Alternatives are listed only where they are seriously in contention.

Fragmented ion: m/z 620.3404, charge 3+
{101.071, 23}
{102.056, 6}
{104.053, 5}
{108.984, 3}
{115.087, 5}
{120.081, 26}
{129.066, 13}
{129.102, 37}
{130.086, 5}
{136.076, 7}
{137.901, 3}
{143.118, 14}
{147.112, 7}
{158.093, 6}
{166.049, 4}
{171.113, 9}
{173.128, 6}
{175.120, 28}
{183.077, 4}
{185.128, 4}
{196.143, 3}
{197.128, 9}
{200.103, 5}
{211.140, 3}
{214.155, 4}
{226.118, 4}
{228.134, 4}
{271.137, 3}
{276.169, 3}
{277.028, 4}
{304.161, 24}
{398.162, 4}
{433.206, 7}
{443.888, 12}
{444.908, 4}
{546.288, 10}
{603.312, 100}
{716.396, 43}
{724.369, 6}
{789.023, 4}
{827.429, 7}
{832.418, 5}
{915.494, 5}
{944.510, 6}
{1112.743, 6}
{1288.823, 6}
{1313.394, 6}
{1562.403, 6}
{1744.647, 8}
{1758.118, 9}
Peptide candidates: {"GALNFKEIAAQLGIEER": "99%"}
Chemical formula: C82H135N23O26
Precursor error: +2.4 ppm
Share of listed intensity explained: 63%
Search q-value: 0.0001
Measured neutral mass: 1857.999 Da
Order taken from the database: G1-A2, L3-A9, A10-Q11
What each peak is: a2 (101.071), Imm-E (102.056), Imm-F (120.081), b2 (129.066), int. LG-CO (143.118), y1-NH3 (158.093), int. LG (171.113), y1 (175.120), int. AL (185.128), int. AQ (200.103), a3 (214.155), int. LN (228.134), y2 (304.161), y3 (433.206), y4 (546.288), y5 (603.312), y6 (716.396), y7-NH3 (827.429), y8 (915.494)

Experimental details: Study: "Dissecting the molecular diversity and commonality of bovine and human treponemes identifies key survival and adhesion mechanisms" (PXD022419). Recorded for this sample: material: cell pellet. Peptides were generated by digestion with trypsin. Instrument | Q Exactive.